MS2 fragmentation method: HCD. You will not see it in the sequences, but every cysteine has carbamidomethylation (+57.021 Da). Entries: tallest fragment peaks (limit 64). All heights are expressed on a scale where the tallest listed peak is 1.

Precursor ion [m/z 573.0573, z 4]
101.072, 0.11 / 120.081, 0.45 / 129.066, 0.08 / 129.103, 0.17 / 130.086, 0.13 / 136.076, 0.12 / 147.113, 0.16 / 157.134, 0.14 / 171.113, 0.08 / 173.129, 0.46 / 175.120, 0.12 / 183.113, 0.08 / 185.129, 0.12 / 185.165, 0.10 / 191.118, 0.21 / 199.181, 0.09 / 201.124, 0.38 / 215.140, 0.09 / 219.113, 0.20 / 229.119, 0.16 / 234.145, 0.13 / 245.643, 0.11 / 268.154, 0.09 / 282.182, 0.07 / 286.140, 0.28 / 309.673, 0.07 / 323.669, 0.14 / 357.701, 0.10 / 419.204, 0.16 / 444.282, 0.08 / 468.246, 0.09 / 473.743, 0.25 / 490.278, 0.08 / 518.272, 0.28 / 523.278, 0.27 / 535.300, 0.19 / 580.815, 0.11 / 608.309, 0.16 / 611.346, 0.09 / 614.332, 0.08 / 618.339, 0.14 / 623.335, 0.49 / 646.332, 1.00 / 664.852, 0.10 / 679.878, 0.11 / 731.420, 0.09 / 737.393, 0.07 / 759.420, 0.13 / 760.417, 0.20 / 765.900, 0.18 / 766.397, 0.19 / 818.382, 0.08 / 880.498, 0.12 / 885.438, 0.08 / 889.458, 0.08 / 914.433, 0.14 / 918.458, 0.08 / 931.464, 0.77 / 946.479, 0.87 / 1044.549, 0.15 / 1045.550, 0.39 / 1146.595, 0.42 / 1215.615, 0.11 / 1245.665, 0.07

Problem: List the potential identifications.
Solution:
* FRDVQIGDIVTVGECRPLSK (secure, 99%)

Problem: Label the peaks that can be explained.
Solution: 101.072 = immonium Q, 120.081 = immonium F, 129.103 = y1-H2O, 130.086 = y1-NH3, 147.113 = y1, 171.113 = internal IG, 173.129 = internal VT-CO, 183.113 = internal VT-H2O, 201.124 = internal VT, 229.119 = internal DI, 234.145 = y2, 286.140 = internal IGD, 323.669 = b5++, 419.204 = b3, 444.282 = y4, 473.743 = y8++, 490.278 = a4, 518.272 = b4, 523.278 = y9++, 618.339 = a5, 623.335 = y11++, 646.332 = b5, 679.878 = y12++, 731.420 = a6, 737.393 = y13++, 759.420 = b6, 760.417 = y6, 765.900 = y14++, 766.397 = y14++ isotope, 889.458 = y7, 914.433 = b8-NH3, 931.464 = b8, 946.479 = y8, 1044.549 = b9, 1045.550 = y9, 1146.595 = y10, 1245.665 = y11

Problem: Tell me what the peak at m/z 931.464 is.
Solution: m/z 931.464 = b8; the first 8 residues (FRDVQIGD), charge 1+.

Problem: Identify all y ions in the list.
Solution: y1, y2, y4, y6, y7, y8, y9, y10, y11, y12, y13 and y14.